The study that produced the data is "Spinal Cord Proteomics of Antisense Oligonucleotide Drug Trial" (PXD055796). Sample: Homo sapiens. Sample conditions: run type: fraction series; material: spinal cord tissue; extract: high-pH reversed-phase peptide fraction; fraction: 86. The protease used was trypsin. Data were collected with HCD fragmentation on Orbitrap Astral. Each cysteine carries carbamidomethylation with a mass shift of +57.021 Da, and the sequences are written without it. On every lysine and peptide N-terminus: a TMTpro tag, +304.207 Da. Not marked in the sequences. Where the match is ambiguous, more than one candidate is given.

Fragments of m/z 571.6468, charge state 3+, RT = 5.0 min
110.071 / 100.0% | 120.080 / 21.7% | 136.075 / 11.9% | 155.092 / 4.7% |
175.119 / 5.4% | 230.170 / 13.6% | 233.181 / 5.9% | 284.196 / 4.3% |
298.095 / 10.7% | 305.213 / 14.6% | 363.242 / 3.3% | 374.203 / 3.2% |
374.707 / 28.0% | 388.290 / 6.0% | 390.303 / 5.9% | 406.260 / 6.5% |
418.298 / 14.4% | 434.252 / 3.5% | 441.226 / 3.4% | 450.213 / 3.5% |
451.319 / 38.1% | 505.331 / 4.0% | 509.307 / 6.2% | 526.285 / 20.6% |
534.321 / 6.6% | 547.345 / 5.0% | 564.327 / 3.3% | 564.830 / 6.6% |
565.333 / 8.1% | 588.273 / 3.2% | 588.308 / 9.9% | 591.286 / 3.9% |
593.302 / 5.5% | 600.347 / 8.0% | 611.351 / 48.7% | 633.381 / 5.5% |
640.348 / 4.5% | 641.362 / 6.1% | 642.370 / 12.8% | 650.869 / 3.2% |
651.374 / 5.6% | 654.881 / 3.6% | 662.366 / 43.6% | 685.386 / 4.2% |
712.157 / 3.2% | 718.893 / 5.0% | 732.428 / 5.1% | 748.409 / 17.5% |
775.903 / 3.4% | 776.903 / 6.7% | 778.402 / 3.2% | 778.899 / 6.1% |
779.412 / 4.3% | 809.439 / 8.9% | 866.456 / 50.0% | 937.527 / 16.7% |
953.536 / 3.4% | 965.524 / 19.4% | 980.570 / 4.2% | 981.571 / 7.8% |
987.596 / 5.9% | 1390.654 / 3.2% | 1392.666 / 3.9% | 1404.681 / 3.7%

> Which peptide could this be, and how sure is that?
IEDFGVHCK (0.99)

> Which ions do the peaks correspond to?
{"imm(H)": 110.07, "imm(F)": 120.08, "int(HC)": 298.10, "whole tag": 305.21, "y(3)^2": 374.71, "a(1)": 390.30, "b(1)": 418.30, "int(FGVH)": 441.23, "y(1)": 451.32, "y(6)^2": 526.29, "b(2)": 547.35, "y(2)": 611.35, "b(3)": 662.37, "y(3)": 748.41, "b(4)": 809.44, "b(5)": 866.46, "a(6)": 937.53, "b(6)": 965.52}

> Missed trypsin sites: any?
No.